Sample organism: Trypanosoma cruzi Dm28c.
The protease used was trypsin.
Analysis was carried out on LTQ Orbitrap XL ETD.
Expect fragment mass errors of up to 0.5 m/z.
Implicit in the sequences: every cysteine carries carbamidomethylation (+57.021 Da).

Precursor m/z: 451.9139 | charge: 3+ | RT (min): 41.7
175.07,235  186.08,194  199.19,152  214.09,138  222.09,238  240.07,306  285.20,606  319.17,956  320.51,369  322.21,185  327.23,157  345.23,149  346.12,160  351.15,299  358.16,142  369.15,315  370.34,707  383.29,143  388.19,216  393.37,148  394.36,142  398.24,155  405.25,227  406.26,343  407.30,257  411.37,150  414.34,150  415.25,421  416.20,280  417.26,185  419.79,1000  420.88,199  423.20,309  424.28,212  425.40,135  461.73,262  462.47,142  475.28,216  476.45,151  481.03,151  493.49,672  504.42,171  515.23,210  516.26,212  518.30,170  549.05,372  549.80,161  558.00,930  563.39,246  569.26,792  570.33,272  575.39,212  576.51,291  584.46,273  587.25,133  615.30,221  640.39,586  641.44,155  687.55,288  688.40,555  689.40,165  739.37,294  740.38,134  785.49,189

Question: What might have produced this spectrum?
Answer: [-17.0265]-QKEFVVAHIGSR
Match probability: 99%

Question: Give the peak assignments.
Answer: y1 175.07, b2-H2O 222.09, b2 240.07, y5++ 285.20, y3 319.17, y6++ 320.51, b3-H2O 351.15, b3 369.15, y7++ 370.34, b7++ 393.37, y11+++ or y4-NH3 415.25, y8++ 419.79, b8++ 461.73, y9++ 493.49, b4 516.26, b9++ 518.30, y10++ 558.00, y5 569.26, y5 isotope 570.33, a5 587.25, b5 615.30, y6 640.39, y6 isotope 641.44, y7 739.37, y7 isotope 740.38

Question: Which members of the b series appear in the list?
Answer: b2, b3, b4, b5, b7, b8 and b9.

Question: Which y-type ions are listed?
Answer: y1, y3, y5, y6, y7, y8, y9 and y10.

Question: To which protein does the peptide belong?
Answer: Putative 3-hydroxy-3-methylglutaryl-CoA synthase (C3747_42g182, A0A2V2WYH2), residues 471 to 482; it is shared, with other genes numbering 2.